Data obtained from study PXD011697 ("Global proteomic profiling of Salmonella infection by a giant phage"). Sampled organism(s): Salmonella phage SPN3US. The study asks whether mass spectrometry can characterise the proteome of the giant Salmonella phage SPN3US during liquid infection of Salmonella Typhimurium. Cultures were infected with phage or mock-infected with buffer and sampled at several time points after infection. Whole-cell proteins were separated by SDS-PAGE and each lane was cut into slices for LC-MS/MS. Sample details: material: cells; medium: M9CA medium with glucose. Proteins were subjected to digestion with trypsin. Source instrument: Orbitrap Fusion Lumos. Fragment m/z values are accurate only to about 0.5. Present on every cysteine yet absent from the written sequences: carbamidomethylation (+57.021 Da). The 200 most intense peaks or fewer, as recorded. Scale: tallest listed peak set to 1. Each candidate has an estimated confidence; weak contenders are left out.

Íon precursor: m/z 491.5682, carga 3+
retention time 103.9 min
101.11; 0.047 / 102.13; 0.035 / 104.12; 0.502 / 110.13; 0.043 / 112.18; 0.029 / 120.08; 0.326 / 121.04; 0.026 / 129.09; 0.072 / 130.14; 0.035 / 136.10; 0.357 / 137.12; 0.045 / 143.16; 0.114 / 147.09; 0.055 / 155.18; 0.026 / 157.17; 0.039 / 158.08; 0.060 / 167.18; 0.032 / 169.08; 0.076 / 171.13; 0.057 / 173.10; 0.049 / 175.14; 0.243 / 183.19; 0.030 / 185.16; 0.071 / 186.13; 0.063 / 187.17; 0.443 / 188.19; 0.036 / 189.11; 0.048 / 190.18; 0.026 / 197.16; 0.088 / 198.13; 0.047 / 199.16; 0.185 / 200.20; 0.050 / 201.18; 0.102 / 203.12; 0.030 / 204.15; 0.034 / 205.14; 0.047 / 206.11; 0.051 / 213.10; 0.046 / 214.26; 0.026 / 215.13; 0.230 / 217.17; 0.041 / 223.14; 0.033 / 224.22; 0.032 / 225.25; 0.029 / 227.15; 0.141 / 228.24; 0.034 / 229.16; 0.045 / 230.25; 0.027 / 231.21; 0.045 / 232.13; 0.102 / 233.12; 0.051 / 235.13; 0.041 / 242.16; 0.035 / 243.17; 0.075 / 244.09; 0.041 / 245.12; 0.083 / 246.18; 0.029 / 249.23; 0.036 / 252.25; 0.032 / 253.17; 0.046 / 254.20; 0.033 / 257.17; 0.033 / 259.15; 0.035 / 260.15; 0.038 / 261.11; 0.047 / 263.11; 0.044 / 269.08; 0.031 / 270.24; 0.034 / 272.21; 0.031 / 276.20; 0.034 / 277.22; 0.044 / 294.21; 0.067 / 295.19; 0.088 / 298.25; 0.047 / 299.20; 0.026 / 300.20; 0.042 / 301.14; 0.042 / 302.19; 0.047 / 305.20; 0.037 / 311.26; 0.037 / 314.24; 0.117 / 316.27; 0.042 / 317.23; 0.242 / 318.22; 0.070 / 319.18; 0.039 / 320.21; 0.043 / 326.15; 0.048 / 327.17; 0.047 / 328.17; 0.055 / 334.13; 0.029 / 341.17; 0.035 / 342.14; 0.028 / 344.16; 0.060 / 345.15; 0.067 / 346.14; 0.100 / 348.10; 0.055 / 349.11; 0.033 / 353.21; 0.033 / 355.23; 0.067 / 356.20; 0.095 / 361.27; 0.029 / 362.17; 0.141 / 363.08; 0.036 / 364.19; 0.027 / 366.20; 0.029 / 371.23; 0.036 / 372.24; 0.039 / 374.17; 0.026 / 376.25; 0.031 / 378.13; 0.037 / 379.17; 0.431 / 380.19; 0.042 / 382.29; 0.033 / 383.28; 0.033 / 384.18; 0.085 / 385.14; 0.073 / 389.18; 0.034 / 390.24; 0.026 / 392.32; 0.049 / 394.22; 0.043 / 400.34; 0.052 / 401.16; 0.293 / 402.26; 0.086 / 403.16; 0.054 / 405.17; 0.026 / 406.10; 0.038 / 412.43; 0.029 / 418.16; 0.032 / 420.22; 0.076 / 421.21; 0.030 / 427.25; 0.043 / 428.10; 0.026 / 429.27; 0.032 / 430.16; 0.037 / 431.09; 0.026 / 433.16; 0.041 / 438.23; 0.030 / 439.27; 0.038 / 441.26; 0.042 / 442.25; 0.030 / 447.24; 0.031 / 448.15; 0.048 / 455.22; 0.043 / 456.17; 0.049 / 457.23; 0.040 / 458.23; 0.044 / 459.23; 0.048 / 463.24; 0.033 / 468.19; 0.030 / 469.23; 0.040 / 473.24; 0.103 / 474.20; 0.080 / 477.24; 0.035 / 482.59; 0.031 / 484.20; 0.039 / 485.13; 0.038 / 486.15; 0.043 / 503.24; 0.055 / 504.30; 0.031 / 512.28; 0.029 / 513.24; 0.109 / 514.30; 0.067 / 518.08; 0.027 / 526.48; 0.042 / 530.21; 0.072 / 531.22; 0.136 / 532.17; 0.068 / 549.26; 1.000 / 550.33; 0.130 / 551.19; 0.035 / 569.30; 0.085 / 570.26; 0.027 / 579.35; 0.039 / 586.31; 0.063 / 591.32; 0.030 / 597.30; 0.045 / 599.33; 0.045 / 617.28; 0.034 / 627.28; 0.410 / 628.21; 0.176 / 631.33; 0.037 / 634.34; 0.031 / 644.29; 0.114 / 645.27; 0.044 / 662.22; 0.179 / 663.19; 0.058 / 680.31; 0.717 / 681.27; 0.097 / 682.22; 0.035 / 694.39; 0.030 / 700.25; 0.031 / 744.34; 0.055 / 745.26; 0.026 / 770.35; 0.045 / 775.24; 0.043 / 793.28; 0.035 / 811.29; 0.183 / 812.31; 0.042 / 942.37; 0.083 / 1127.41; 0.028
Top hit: TLMGQMMMGIFGR, probability 99%
Modified residues: none
Error: +1.3 ppm
Explained intensity: 37%
Bond coverage: 9 of 12
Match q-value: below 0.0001
Protein: Uncharacterized protein (SPN3US_0022, G5DEB5)
Location: 182-194
Organism: Salmonella phage
Measured neutral mass: 1471.683 Da
Order not shown by the fragments: T1-L2, G4-Q5, G9-I10
Marked peaks: y1 175.14, y2 232.13, y3 379.17, y5 549.26, y6 680.31, y7 811.29, y8 942.37, b2 215.13, b3 346.14, b5 531.22, b6 662.22, b7 793.28, y3-NH3 362.17, b2-H2O 197.16, b5-H2O 513.24, b6-H2O 644.29, a2 187.17, M immonium 104.12, F immonium 120.08, y3-NH3 isotope 363.08, y3 isotope 380.19, y5 isotope 550.33, b6 isotope 663.19, y6 isotope 681.27, y7 isotope 812.31